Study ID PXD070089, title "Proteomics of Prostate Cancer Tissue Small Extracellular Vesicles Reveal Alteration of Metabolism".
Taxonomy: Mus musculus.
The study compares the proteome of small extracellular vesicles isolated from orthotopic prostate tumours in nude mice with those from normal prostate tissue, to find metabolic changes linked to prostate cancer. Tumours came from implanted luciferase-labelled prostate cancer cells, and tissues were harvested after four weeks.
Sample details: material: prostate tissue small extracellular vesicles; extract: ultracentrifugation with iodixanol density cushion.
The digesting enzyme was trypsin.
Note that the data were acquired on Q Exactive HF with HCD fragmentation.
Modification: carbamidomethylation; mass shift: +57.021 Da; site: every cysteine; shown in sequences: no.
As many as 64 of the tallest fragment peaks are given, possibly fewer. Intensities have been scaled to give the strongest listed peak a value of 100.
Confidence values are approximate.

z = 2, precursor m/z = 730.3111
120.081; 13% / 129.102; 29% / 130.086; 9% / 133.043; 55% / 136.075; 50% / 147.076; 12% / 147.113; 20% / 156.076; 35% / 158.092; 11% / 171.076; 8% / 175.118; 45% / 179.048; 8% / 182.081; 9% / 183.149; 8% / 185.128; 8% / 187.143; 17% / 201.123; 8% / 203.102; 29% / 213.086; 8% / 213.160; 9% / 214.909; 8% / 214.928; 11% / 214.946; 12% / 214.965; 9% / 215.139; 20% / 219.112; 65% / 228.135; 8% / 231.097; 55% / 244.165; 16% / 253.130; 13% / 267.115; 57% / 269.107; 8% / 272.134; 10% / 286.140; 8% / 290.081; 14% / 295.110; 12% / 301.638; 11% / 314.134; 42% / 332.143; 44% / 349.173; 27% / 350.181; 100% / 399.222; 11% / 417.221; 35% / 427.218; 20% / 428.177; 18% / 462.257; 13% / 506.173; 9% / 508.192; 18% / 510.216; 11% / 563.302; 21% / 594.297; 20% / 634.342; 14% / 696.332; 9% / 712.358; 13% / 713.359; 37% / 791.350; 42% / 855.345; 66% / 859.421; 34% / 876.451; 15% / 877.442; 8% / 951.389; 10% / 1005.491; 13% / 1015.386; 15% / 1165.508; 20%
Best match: TETLCPM(ox)TCPPH (confidence 0.80); TETLCP(ox)MTCPPH (confidence 0.10)
The peaks do not settle the modification site.
Protein's organism: Mus musculus
Peak identities (best match):
133.043  imm(C(cam))
156.076  y1
203.102  a2
213.086  b2-H2O
231.097  b2
253.130  y2
314.134  b3-H2O
332.143  b3
350.181  y3
427.218  b4-H2O
428.177  y7^2+
506.173  internal CPM(ox)T
508.192  y8^2+
510.216  y4
791.350  y7-CH4SO
855.345  y7
1165.508  y10-CH4SO